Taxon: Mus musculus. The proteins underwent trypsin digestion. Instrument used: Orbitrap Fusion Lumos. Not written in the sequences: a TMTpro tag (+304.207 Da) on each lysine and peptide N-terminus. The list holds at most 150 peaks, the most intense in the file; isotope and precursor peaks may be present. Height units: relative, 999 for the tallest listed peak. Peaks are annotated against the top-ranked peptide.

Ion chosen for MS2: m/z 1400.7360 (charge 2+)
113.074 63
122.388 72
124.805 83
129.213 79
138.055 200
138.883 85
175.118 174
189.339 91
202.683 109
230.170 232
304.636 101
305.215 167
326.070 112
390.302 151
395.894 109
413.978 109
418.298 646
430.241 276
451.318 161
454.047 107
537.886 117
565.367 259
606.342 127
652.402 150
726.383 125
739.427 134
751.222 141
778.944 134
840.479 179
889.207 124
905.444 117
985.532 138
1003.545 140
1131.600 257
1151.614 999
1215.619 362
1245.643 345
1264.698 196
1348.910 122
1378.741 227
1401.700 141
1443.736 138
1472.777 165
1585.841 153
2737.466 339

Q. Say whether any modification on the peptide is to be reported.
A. Yes, modified as follows: oxidation on M17.

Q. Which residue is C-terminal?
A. Arginine (R)

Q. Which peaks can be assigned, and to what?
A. 175.118 y1, 430.241 y4, 1215.619 y11, 418.298 b1, 565.367 b2, 652.402 b3, 739.427 b4, 840.479 b5, 1003.545 b6, 1131.600 b7, 1245.643 b8, 1472.777 b10, 1585.841 b11, 1151.614 y11-64, 1264.698 y12-64, 1378.741 y13-64, 985.532 b6-18, 390.302 a1, 305.215 cleaved tag

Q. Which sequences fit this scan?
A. LFSSTYQNINIPVTQNM(ox)VPSAR - near certain, 99%